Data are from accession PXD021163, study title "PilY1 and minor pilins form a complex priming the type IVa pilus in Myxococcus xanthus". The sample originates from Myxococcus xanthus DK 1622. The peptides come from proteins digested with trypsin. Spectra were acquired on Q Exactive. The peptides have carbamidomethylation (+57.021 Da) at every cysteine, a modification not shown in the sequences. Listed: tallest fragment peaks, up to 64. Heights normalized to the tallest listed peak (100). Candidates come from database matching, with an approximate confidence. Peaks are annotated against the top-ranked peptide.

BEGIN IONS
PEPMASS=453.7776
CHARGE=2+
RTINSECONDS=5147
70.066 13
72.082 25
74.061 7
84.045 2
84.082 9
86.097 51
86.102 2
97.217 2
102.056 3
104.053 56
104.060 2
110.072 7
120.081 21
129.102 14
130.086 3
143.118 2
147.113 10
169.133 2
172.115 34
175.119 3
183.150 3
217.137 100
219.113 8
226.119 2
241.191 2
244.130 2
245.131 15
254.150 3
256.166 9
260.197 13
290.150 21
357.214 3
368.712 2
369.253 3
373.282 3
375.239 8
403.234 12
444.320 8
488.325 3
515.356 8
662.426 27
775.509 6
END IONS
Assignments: y_1 +K at 147.113 | y_2 +L at 260.197 | y_3 +L at 373.282 | y_4 +A at 444.320 | y_5 +A at 515.356 | y_6 +F at 662.426 | y_7 +L at 775.509 | b_2 +ML at 245.131 | y_1-H2O at 129.102 | y_1-NH3 at 130.086 | a_2 at 217.137 | internal FA at 219.113 | internal AAL at 256.166 | internal FAA at 290.150 | internal AALL at 369.253 | internal LFAA at 403.234 | imm K-NH3 at 84.082 | imm L/I at 86.097 | imm M at 104.053 | imm F at 120.081
Sequence: MLFAALLK
ID confidence: almost certain
PTMs: none | Formula: C44H75N9O9S | Calculated mass: 905.5408 Da | Precursor mass error: -0.2 ppm | Matched intensity: 74% | Source protein: Monooxygenase subunit (MXAN_3122, Q1D7P8) | Residues: 167-174 | Precursor neutral mass: 905.541 Da